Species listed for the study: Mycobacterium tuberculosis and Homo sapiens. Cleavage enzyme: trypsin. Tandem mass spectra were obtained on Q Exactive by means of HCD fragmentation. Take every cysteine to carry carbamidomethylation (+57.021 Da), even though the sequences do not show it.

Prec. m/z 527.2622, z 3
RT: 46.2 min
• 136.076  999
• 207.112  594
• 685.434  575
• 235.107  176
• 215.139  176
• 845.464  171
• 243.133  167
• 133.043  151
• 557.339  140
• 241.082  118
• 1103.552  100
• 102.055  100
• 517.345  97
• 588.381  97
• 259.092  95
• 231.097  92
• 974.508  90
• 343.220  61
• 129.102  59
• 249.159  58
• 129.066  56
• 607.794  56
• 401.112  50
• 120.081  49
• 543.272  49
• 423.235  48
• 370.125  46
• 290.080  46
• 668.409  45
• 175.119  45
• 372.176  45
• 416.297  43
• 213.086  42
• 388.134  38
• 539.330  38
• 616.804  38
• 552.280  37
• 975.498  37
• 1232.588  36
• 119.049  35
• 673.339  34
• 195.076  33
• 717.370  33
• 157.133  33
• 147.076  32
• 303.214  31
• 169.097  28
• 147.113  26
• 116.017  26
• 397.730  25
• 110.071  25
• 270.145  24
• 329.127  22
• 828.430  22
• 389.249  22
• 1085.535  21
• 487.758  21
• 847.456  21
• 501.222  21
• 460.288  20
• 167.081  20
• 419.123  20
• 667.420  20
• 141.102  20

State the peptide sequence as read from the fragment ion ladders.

Precursor: m/z 527.2622; charge: 3+; neutral mass: 1578.765 Da.

y series, read from the C-terminus, starting from water plus a proton (19.018):
y1 147.113: +128.095 = K
y2 303.214: +156.101 = R
y3 416.297: +113.083 = L/I
y4 517.345: +101.048 = T
y5 588.381: +71.036 = A
y6 685.434: +97.053 = P
y7 845.464: +160.030 = C(+57.02)
y8 974.508: +129.044 = E
y9 1103.552: +129.044 = E
y10 1232.588: +129.036 = E
From the last y ion to the whole peptide (MH+): 347.18 = a gap, left open

Result: <347.18>EEECPATLRK, incomplete where a mass is shown. Leu and Ile weigh the same, so both are written L.

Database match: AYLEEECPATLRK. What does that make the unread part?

347.18: AYL, 347.185 by calculation
Whole peptide: calculated 1578.771 Da, measured 1578.765.

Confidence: confident
Marked peaks: 136.076 -> imm. Y; 207.112 -> a2+; 685.434 -> y6+; 235.107 -> b2+; 215.139 -> TL internal; 845.464 -> y7+; 243.133 -> LE internal; 133.043 -> imm. C(cam); 241.082 -> EE-H2O internal; 1103.552 -> y9+; 102.055 -> imm. E; 517.345 -> y4+; 588.381 -> y5+; 259.092 -> EE internal; 231.097 -> EE-CO internal; 974.508 -> y8+; 343.220 -> y6++; 129.102 -> y1-H2O+; 607.794 -> y10-H2O++; 401.112 -> EEC-H2O internal; 543.272 -> y9-H2O++; 423.235 -> y7++; 370.125 -> EEE-H2O internal; 290.080 -> EC internal; 668.409 -> y6-NH3+; 372.176 -> LEE internal; 416.297 -> y3+; 388.134 -> EEE internal; 539.330 -> PATLR internal; 616.804 -> y10++; 552.280 -> y9++; 1232.588 -> y10+; 673.339 -> y11++; 303.214 -> y2+; 169.097 -> PA internal; 147.113 -> y1+; 270.145 -> PAT internal; 329.127 -> CPA internal; 1085.535 -> y9-H2O+; 487.758 -> y8++; 501.222 -> LEEE internal; 419.123 -> EEC internal; 667.420 -> y6-H2O+; 141.102 -> PA-CO internal